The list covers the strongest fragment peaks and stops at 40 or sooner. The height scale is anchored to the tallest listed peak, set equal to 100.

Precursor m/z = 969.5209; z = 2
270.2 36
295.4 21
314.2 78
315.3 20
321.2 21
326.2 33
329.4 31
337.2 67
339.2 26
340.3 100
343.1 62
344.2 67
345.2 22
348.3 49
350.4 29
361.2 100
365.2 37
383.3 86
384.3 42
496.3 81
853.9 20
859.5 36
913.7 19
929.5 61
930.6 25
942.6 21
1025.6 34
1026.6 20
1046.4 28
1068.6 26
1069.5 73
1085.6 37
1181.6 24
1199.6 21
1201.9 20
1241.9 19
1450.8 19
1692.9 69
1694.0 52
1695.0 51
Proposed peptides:
1. (ac)-AEASLLLLPEAAAERDAR | good
Modified residues: acetylation on the N-terminus | Molecular formula: C83H140N24O29 | Theoretical neutral mass: 1937.0218 Da | Share of listed intensity explained: 34% | Bond coverage: 5 of 17 | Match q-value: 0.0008 | Precursor neutral mass: 1937.027 Da
Ions assigned:
m/z 314.2: b3
m/z 344.2: y3-NH3
m/z 361.2: y3
m/z 496.3: b5-H2O
m/z 859.5: y8
m/z 1068.6: y10-NH3
m/z 1085.6: y10
m/z 1181.6: y11-NH3
m/z 1692.9: b16
m/z 1694.0: b16 M+1

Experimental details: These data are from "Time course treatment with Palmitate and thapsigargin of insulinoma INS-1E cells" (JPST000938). Species: Rattus rattus. Digestion: trypsin. Instrument: LTQ Orbitrap Velos, CID. Fragment m/z values are accurate only to about 0.5.